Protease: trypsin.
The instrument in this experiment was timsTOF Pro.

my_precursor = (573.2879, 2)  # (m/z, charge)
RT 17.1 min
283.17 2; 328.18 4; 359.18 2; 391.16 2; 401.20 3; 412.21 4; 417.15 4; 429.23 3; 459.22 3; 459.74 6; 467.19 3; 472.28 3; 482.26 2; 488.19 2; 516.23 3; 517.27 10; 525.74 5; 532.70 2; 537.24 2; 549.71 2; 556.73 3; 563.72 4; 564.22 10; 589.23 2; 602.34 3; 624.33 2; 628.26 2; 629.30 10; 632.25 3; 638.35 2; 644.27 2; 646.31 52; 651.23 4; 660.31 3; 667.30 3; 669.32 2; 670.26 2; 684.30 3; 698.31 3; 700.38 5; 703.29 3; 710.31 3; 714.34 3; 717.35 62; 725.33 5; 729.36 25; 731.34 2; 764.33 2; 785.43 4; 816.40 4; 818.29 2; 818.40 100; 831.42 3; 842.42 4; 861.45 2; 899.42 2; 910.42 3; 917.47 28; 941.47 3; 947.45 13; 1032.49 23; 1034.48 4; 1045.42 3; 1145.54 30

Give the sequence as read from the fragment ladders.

Neutral precursor mass: 1144.561 Da, from m/z 573.2879 at charge 2+.

y series, read from the C-terminus, starting from water plus a proton (19.018):
y(n) 517.27: +498.25 = a gap, not read here
y(n) 646.31: +129.04 = E
y(n) 717.35: +71.04 = A
y(n) 818.40: +101.05 = T
y(n) 917.47: +99.07 = V
y(n) 1032.49: +115.02 = D
Difference between MH+ and the last y ion: 113.08 = L/I

b-ion ladder, read starting at the N-terminus, from a single proton (1.007):
b(n) 328.18: +327.17 = a gap, not read here
b(n) 429.23: +101.05 = T

That gives LDVTAE[498.25]; these steps do not settle the rest. L stands for leucine or isoleucine, which have the same mass.

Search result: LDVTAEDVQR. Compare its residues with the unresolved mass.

498.25 = DVQR (calculated 498.255)
Calculated mass 1144.572 Da; observed 1144.561 Da.

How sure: very strong
Ion assignments: 328.18 b(3), 359.18 y(6)²⁺, 401.20 internal-VTAE, 429.23 b(4), 482.26 b(5)-H2O, 517.27 y(4), 646.31 y(5), 717.35 y(6), 818.40 y(7), 917.47 y(8), 1032.49 y(9)